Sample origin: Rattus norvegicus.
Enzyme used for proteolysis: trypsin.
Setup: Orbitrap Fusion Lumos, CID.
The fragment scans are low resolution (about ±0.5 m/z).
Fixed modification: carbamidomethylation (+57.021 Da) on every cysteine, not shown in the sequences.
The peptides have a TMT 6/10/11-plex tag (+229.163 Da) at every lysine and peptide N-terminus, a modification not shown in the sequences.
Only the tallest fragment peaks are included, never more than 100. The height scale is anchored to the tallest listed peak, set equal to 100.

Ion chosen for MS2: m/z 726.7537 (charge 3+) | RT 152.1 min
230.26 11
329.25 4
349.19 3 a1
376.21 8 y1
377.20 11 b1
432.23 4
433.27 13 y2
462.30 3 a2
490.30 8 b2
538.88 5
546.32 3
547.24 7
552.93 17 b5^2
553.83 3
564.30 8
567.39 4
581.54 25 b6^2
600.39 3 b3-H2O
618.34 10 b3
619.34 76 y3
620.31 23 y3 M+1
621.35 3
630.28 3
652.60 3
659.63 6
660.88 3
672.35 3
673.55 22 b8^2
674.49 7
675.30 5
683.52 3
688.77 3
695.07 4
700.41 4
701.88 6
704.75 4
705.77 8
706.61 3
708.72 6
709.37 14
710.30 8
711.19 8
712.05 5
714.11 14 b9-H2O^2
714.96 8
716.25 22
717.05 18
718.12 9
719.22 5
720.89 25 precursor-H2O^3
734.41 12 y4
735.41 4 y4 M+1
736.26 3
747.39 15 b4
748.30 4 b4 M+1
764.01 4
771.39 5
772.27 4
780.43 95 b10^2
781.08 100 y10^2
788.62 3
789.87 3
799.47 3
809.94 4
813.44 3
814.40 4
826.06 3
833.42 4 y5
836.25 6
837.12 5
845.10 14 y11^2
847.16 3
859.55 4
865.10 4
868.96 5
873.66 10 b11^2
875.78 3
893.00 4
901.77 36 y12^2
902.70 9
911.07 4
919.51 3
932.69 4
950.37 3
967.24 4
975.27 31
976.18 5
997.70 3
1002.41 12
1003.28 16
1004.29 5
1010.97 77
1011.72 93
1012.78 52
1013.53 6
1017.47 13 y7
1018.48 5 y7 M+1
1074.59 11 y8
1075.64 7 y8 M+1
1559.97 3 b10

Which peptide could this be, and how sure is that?
FLQEKGPSVDWGK, probability 99%